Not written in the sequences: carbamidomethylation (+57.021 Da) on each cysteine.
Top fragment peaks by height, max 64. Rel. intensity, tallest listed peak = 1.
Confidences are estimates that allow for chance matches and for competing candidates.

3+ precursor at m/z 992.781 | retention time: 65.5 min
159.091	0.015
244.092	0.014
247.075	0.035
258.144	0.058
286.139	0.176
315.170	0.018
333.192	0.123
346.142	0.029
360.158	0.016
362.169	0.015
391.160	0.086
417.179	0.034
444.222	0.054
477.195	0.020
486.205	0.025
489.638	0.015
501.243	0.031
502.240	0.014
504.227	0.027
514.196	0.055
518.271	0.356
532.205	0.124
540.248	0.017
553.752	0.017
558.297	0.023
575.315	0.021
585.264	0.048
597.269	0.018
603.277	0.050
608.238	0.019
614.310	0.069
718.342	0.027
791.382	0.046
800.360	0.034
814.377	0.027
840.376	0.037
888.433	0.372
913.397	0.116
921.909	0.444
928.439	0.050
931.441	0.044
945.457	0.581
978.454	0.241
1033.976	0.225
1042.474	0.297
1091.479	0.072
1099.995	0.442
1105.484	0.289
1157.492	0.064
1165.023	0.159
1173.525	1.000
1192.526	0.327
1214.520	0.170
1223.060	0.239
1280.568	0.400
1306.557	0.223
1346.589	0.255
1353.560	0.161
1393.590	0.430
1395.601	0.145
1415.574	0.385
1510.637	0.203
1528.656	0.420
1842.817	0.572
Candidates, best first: no peptide assigned
Neutral mass: 2975.321 Da

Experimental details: The sample was taken from Polytomella sp. SAG 198.80. Experimental condition: strain: SAG 198.80; material: cells; medium: HBP medium with butyrate (1 gC/L); time: exponential growth phase. Proteins were cut into peptides with trypsin. MS/MS acquired on Q Exactive HF.